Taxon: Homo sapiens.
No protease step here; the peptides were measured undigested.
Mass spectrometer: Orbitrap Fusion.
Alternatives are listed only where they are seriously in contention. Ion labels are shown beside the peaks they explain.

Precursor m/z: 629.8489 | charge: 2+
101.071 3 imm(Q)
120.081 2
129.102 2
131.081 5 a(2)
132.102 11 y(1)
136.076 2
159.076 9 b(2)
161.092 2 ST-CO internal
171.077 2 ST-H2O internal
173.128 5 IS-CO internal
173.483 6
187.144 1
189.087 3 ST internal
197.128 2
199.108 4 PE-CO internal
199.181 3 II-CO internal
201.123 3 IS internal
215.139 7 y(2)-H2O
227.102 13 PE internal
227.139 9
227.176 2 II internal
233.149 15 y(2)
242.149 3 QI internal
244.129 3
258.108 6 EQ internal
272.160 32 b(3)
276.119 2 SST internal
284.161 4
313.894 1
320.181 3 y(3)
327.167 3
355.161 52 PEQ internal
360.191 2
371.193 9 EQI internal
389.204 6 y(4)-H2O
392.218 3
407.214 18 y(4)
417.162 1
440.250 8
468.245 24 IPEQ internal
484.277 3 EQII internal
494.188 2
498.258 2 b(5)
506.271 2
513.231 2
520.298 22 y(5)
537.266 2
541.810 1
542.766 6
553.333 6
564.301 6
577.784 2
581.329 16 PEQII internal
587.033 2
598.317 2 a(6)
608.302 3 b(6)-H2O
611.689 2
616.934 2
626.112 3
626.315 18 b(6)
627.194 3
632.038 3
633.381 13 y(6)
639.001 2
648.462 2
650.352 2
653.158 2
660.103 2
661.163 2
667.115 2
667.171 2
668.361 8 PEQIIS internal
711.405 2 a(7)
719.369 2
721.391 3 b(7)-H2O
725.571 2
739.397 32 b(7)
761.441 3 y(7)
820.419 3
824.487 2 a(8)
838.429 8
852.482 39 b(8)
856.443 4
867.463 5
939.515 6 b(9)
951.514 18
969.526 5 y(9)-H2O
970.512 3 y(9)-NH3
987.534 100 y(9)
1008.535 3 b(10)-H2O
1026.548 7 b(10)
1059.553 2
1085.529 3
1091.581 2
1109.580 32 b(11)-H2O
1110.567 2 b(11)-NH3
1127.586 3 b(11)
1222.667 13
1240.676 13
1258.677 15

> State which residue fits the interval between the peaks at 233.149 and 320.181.
Spacing 87.032 -> serine (S), residue mass 87.032.

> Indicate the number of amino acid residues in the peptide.
Residue count: 12.

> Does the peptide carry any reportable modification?
Negative.

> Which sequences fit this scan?
SAIPEQIISSTL
ID confidence: 99%

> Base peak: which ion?
Peak m/z 987.534 -> y(9): the last 9 residues (PEQIISSTL), charge 1+.

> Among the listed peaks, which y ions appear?
y1, y2, y3, y4, y5, y6, y7 and y9.

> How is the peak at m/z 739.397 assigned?
It is b(7) at m/z 739.397: the first 7 residues (SAIPEQI), charge 1+.

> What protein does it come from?
Nuclear envelope pore membrane protein POM 121 (POM121, Q96HA1), residues 285 to 296; the same sequence is also encoded elsewhere (other genes: 2).